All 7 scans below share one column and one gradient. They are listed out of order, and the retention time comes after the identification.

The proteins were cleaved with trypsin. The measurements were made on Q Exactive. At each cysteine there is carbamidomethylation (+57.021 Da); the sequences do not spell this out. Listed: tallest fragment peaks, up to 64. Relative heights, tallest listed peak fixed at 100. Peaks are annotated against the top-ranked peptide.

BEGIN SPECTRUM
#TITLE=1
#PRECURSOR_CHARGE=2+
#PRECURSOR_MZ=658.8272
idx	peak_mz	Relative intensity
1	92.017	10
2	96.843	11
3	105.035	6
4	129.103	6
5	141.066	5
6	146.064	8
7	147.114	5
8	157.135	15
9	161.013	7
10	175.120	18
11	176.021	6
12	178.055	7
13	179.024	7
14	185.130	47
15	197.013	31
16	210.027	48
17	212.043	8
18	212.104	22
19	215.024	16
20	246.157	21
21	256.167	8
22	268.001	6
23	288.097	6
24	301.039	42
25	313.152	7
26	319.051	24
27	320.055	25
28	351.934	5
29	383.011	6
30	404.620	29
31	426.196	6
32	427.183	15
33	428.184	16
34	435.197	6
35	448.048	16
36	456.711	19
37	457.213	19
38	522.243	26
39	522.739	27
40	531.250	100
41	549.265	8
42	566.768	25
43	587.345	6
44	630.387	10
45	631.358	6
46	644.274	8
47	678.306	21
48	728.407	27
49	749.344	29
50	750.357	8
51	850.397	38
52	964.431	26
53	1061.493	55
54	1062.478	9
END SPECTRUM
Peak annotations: y10^2 = 531.250; y10 = 1061.493; b2 = 185.130; y8 = 850.397; y7 = 749.344; y10-NH3^2 = 522.739; y9 = 964.431; y10-H2O^2 = 522.243; y11^2 = 566.768; int PN = 212.104; y6 = 678.306; y1 = 175.120; a2 = 157.135; b3 = 256.167; y5 = 549.265; int PNT = 313.152
Top candidate: LAAPNTAETSEGR, confident
RT (min): 40.0

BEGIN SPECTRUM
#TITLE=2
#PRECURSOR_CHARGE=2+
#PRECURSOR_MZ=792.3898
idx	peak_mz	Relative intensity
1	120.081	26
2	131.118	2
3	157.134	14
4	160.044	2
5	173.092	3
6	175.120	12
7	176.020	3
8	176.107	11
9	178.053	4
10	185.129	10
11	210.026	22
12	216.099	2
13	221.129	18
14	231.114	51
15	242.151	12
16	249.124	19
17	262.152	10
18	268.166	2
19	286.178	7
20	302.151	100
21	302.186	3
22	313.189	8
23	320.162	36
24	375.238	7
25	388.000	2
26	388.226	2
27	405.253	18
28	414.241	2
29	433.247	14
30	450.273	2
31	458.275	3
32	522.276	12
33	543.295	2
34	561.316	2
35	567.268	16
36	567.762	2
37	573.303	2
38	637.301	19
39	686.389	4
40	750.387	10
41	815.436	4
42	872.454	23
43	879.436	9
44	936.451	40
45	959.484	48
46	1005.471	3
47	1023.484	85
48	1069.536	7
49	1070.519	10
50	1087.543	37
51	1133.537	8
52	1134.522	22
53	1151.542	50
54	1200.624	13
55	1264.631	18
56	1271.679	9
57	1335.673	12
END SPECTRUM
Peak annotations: b3-H2O = 302.151; y9 = 1023.484; b2-H2O = 231.114; y10 = 1151.542; y9-CH4SO = 959.484; y8 = 936.451; y10-CH4SO = 1087.543; b3 = 320.162; F immonium = 120.081; y8-CH4SO = 872.454; y10-NH3 = 1134.522; y5 = 637.301; b2 = 249.124; y11 = 1264.631; a2 = 221.129; a4 = 405.253; y10-H2O^2 = 567.268; int AL-CO = 157.134; b4 = 433.247; y11-CH4SO = 1200.624; y12 = 1335.673; int LQ = 242.151; y1 = 175.120; y4 = 522.276; y6 = 750.387; int AL = 185.129; y2 = 262.152; y7 = 879.436; int ALQ = 313.189; y10-H2O = 1133.537; y3 = 375.238; int TAL = 286.178; y7-CH4SO = 815.436; y6-CH4SO = 686.389; y4-CH4SO = 458.275; y9-H2O = 1005.471; int TA = 173.092; y10-NH3^2 = 567.762; b5-H2O = 543.295; int TALQ = 414.241; y5-CH4SO = 573.303; int TAL-H2O = 268.166; int QS = 216.099
Top candidate: FTALQSGEIDM(ox)LSR, confident
RT (min): 86.2

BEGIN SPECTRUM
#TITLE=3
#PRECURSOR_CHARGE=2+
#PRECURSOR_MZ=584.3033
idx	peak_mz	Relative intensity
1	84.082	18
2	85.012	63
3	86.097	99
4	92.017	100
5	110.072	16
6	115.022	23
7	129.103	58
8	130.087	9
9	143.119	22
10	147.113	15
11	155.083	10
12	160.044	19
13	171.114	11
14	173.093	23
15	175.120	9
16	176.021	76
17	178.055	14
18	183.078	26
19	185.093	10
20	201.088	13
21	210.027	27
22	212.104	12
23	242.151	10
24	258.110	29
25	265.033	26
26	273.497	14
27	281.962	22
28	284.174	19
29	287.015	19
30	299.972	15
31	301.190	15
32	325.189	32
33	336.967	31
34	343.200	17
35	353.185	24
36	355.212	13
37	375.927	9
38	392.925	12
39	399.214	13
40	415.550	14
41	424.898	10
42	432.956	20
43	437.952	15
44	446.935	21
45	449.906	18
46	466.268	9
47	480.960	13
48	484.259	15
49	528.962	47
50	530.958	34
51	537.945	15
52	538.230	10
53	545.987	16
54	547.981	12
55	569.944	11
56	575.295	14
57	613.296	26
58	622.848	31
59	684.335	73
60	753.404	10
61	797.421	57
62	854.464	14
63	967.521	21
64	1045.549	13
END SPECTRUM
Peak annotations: L/I immonium = 86.097; y6 = 684.335; y1-H2O = 129.103; y7 = 797.421; b3 = 258.110; y5 = 613.296; b2-H2O = 183.078; b4-H2O = 353.185; a2 = 173.093; y9 = 967.521; y2 = 284.174; K-NH3 immonium = 84.082; H immonium = 110.072; y1 = 147.113; y4 = 484.259; y3 = 355.212; b2 = 201.088; y7^2 = 399.214; int AGL = 242.151; b5-H2O = 466.268; y1-NH3 = 130.087
Top candidate: EAGLLAEEAHK, confident
RT (min): 49.1

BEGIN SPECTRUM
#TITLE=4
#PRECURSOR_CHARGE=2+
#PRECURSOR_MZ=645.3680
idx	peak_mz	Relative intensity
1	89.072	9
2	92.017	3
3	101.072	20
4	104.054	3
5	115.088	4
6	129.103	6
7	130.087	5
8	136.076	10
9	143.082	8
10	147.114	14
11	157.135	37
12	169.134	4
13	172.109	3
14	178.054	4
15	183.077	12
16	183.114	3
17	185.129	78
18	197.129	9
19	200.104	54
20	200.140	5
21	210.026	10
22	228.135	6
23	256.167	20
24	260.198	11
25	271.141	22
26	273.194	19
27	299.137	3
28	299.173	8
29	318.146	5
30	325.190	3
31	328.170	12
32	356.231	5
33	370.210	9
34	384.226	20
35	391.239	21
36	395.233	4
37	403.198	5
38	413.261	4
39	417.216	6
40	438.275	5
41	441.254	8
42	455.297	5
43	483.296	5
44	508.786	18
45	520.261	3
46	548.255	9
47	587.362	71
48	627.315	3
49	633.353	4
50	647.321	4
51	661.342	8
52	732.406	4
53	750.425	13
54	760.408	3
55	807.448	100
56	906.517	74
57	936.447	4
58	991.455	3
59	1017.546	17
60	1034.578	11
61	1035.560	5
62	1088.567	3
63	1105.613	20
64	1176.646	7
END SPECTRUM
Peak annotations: y7 = 807.448; b2 = 185.129; y8 = 906.517; y5 = 587.362; int AQ = 200.104; a2 = 157.135; int AAQ = 271.141; y3 = 391.239; b3 = 256.167; b4 = 384.226; Q immonium = 101.072; y10 = 1105.613; y9-NH3 = 1017.546; y1 = 147.114; y6 = 750.425; int PVM = 328.170; y2 = 260.198; y9 = 1034.578; Y immonium = 136.076; int AAQV = 370.210; int PV = 197.129; int PVML = 441.254; int AQV = 299.173; int AA = 143.082; y11 = 1176.646; int VGYP = 417.216; y1-H2O = 129.103; int QV = 228.135; a4 = 356.231; b5 = 483.296; int GYP = 318.146; a5 = 455.297; y1-NH3 = 130.087; int QV-CO = 200.140; int AA-CO = 115.088; int PV-CO = 169.134; int AQ-CO = 172.109; M immonium = 104.054
Top candidate: LAAQVGYPVMLK, confident
RT (min): 83.8

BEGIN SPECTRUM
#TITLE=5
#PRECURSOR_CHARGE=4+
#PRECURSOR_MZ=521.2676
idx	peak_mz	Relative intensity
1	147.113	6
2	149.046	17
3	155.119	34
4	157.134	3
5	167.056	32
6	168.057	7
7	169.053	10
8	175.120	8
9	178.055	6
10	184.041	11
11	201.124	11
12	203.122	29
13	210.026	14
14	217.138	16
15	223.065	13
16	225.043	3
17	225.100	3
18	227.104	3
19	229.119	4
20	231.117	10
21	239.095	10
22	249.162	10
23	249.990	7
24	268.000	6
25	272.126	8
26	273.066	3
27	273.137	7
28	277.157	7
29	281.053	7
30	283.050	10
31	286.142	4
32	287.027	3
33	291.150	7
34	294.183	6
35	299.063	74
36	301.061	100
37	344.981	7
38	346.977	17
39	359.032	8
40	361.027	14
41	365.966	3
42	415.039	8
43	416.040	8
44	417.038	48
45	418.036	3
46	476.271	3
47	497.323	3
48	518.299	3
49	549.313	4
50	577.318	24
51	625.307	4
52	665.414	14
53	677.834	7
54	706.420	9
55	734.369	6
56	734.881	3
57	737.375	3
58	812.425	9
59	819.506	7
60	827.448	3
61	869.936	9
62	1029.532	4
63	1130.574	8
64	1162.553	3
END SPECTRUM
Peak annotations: a2 = 203.122; y4 = 577.318; b2 = 231.117; y15^2 = 869.936; y14^2 = 812.425; y9 = 1130.574; y2-NH3 = 277.157; y11^2 = 677.834; y1 = 147.113; y2 = 294.183; y12^2 = 734.369; y10-H2O^2 = 625.307; y8 = 1029.532; y6 = 827.448
Top candidate: VMIDGVISHTSDLHPWFK, confident
RT (min): 123.1

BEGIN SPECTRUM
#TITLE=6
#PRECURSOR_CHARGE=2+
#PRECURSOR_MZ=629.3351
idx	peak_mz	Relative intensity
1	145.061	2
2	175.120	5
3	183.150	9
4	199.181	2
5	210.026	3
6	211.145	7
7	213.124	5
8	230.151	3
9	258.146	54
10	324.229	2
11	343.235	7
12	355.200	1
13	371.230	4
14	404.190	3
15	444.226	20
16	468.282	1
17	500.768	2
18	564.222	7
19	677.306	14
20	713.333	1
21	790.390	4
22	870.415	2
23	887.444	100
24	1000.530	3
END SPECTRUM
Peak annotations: y8 = 887.444; b3 = 258.146; y8^2 = 444.226; y6 = 677.306; int IP-CO = 183.150; int IP = 211.145; y5 = 564.222; a4 = 343.235; y1 = 175.120; y7 = 790.390; b4 = 371.230; y9 = 1000.530; a3 = 230.151; y4 = 404.190; y8-NH3 = 870.415; int LIP = 324.229; y9^2 = 500.768; b2 = 145.061; b5 = 468.282
Top candidate: SGLIPIICGGDR, confident
RT (min): 97.0

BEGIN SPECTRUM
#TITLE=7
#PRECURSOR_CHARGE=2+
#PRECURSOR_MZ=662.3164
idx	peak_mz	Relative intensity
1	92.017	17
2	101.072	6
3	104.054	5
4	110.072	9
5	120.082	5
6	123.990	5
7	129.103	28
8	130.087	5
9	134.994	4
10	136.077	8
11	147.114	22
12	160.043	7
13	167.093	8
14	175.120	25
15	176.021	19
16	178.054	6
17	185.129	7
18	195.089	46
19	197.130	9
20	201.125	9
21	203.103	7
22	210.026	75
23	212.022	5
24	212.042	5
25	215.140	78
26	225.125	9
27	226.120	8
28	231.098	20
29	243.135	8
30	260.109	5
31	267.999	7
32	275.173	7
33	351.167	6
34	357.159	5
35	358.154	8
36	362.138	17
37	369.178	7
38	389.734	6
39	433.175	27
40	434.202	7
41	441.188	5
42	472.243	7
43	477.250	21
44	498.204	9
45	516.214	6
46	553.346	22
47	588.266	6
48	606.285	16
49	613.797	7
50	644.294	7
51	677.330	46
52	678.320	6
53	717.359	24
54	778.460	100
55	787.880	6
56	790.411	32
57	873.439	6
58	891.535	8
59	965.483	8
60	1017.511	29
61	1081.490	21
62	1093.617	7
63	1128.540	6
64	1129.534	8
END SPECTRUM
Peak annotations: a2 = 215.140; y6 = 677.330; y7 = 790.411; y10-CH4SO = 1017.511; y1-H2O = 129.103; y1 = 147.114; y4 = 477.250; y10 = 1081.490; y5 = 606.285; b2-H2O = 225.125; b2 = 243.135; y2 = 275.173; b4-H2O = 369.178; Q immonium = 101.072; b5-H2O = 516.214; M immonium = 104.054; y1-NH3 = 130.087
Top candidate: EIGSM(ox)IAEAMQK, confident
Probable second peptide in the scan: TEMALPQPAPLR, charge 2, m/z 662.36; its peaks: y1 = 175.120; b2 = 231.098; b3 = 362.138; b4 = 433.175; y5 = 553.346; y7 = 778.460; y10 = 1093.617
RT (min): 78.9